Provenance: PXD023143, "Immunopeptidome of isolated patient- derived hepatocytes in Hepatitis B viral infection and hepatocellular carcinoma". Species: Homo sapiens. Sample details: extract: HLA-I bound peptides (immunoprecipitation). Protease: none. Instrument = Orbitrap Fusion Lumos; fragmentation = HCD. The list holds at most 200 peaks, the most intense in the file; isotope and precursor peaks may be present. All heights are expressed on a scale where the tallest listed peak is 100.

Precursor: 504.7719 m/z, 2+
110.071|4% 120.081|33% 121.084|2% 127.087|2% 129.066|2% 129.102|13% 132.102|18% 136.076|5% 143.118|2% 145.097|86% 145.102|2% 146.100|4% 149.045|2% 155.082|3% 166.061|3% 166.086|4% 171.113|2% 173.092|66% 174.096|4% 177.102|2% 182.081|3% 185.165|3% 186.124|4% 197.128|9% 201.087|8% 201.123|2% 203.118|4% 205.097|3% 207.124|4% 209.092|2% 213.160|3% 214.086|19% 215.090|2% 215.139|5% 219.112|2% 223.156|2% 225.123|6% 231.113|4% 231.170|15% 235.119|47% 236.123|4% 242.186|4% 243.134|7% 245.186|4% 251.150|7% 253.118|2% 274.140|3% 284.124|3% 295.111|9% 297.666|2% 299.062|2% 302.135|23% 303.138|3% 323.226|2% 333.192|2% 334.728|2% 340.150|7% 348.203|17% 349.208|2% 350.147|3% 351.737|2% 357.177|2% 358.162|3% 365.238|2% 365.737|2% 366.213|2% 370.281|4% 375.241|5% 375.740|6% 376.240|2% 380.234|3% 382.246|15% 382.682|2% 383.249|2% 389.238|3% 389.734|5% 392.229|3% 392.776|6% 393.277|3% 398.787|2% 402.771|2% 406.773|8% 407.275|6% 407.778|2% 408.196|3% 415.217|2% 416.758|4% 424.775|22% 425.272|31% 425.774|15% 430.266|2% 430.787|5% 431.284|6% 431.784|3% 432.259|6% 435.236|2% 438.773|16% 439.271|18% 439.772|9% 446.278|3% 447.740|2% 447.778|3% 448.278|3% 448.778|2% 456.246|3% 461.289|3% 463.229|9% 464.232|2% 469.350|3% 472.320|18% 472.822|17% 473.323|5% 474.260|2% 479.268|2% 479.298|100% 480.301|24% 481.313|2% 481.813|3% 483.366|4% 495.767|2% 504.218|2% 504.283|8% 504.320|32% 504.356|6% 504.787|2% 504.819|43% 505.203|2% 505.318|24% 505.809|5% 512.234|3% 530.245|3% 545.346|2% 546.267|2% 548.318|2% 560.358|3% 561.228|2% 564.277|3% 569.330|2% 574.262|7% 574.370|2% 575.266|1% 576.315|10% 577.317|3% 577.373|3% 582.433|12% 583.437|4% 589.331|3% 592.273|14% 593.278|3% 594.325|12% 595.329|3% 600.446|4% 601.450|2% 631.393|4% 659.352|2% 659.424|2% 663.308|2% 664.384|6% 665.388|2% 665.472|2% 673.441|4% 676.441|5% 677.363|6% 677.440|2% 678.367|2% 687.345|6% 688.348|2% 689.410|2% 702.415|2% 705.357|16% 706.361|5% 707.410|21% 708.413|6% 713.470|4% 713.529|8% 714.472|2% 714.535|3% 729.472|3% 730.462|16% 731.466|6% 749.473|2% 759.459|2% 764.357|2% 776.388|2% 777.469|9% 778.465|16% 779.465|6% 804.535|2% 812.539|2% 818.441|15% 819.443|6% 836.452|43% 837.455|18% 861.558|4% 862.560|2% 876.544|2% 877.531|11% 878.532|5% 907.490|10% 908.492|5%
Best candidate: TAELDPHIL
Conf.: 0.99
Matched intensity: 45%
Cleavages seen: 8 of 8
From protein: Nuclear cap-binding protein subunit 1 (NCBP1, Q09161)
Location: 771-779
Order taken from the database: none
Peak annotations: imm. H at 110.071 | y1 at 132.102 | a2 at 145.097 | a2 iso1 at 146.100 | b2-H2O at 155.082 | b2 at 173.092 | b2 iso1 at 174.096 | internal-AE at 201.087 | internal-PH-CO at 207.124 | internal-EL-CO at 215.139 | internal-HI-CO at 223.156 | internal-EL-H2O at 225.123 | internal-PH at 235.119 | internal-PH iso1 at 236.123 | internal-EL at 243.134 | y2 at 245.186 | internal-HI at 251.150 | a3 at 274.140 | b3-H2O at 284.124 | y5 2+ at 297.666 | b3 at 302.135 | b3 iso1 at 303.138 | internal-ELD-H2O at 340.150 | internal-PHI at 348.203 | internal-PHI iso1 at 349.208 | internal-DPH at 350.147 | internal-ELD at 358.162 | y3 at 382.246 | b7 2+ at 382.682 | y3 iso1 at 383.249 | b4 at 415.217 | y4-H2O at 461.289 | internal-LDPH at 463.229 | internal-LDPH iso1 at 464.232 | y4 at 479.298 | y4 iso1 at 480.301 | prec-H2O 2+ at 495.767 | b5-H2O at 512.234 | b5 at 530.245 | y5-H2O at 576.315 | y5-H2O iso1 at 577.317 | y5 at 594.325 | y5 iso1 at 595.329 | y6 at 707.410 | y6 iso1 at 708.413 | b7 at 764.357 | y7-H2O at 818.441 | y7-H2O iso1 at 819.443 | y7 at 836.452 | y7 iso1 at 837.455 | y8 at 907.490 | y8 iso1 at 908.492
Apparently also in the isolation window: FM[Oxidation]LKKIVL/2 at m/z 504.32, with y2 at 231.170 | b2 at 295.111 | b3 at 408.196 | y5 at 600.446 | b5 at 664.384 | y6 at 713.529 | b6 at 777.469 | b7 at 876.544